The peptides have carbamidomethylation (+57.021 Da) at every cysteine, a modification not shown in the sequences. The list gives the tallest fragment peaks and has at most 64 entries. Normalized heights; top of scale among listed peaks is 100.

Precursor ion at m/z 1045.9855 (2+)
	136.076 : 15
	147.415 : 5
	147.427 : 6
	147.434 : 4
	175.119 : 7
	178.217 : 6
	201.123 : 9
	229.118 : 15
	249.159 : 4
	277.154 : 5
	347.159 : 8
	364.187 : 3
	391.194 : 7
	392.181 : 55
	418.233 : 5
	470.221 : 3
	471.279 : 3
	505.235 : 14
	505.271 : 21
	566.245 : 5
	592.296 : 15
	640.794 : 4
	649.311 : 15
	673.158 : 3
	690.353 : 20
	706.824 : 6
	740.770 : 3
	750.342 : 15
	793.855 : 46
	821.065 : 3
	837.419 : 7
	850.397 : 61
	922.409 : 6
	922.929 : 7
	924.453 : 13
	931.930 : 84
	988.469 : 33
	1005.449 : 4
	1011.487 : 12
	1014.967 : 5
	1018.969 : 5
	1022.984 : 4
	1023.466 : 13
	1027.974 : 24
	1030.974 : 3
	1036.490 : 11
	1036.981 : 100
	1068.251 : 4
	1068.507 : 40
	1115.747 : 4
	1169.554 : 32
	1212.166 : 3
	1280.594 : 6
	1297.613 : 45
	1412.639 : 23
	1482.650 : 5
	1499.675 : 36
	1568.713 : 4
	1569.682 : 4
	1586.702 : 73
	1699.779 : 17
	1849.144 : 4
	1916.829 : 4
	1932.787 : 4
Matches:
1. DIYLSSDQTGSSFGKNSER 99%
PTMs: none
Formula: C87H135N25O35
Calculated mass: 2089.9552 Da
Precursor error: +0.6 ppm
Cleavages seen: 16 of 18
Neutral mass: 2089.956 Da
Order not fixed by the main ion series: G14-K15, S17-E18
Ion assignments: y1 (175.119); y3 (391.194); y4 (505.235); y6 (690.353); y7 (837.419); y8 (924.453); y9 (1011.487); y10 (1068.507); y11 (1169.554); y12 (1297.613); y12 2+ (649.311); y13 (1412.639); y13 2+ (706.824); y14 (1499.675); y14 2+ (750.342); y16 (1699.779); y16 2+ (850.397); y17 2+ (931.930); y18 2+ (988.469); b2 (229.118); b3 (392.181); b4 (505.271); b5 (592.296); b8 (922.409); b9 (1023.466); y12-NH3 (1280.594); y12-NH3 2+ (640.794); y14-NH3 (1482.650); y17-H2O 2+ (922.929); b9-H2O (1005.449); b15-H2O (1568.713); a2 (201.123); a3 (364.187); p-H2O 2+ (1036.981); IY-CO internal (249.159); IY internal (277.154); immonium Y (136.076)

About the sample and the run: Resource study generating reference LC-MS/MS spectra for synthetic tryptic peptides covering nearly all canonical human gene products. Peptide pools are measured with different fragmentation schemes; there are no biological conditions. Recorded for this sample: run type: standard. The peptide ions were fragmented by HCD. These are synthetic peptides, not a digest.